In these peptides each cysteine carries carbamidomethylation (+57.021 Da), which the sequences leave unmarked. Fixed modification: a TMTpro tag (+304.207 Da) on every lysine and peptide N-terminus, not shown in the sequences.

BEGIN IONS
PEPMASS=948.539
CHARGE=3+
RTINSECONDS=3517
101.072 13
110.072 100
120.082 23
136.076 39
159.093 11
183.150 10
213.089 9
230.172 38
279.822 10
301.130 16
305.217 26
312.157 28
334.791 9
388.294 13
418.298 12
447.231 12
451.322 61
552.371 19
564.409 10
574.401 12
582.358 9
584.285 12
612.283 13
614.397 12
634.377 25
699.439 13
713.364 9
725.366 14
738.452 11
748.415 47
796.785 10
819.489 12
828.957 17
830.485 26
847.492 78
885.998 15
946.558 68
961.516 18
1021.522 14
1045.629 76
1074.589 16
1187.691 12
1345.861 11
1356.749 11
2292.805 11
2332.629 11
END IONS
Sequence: SLEGGVVVPVDYHLLMMFTK (prob. 90%)
PTMs: only the fixed ones | Share of listed intensity explained: 72% | Bonds covered: 12 of 19 | Source protein: Xyloside xylosyltransferase 1 (Xxylt1, Q3U4G3) | Residues: 87-106 | Order taken from the database: S1-E3, P9-H13
Explained peaks: 110.07 -> imm. H, 847.49 -> b6, 1045.63 -> b8, 946.56 -> b7, 451.32 -> y1, 748.42 -> b5, 136.08 -> imm. Y, 312.16 -> internal PVD, 830.49 -> y4, 305.22 -> tag ion, 634.38 -> b3, 120.08 -> imm. F, 552.37 -> y2, 961.52 -> y5, 828.96 -> b13(2+), 301.13 -> internal YH, 1074.59 -> y6, 725.37 -> internal PVDYHL, 699.44 -> y3, 612.28 -> internal PVDYH, 819.49 -> a6, 1187.69 -> y7

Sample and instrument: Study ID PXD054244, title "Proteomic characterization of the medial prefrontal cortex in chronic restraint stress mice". Biological source: Mus musculus. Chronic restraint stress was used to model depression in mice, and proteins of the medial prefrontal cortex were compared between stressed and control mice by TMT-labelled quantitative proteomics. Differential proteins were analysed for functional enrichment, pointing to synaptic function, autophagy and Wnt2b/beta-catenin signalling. Sample conditions: material: medial prefrontal cortex. The digest was prepared with trypsin. The instrument used was Orbitrap Fusion Lumos.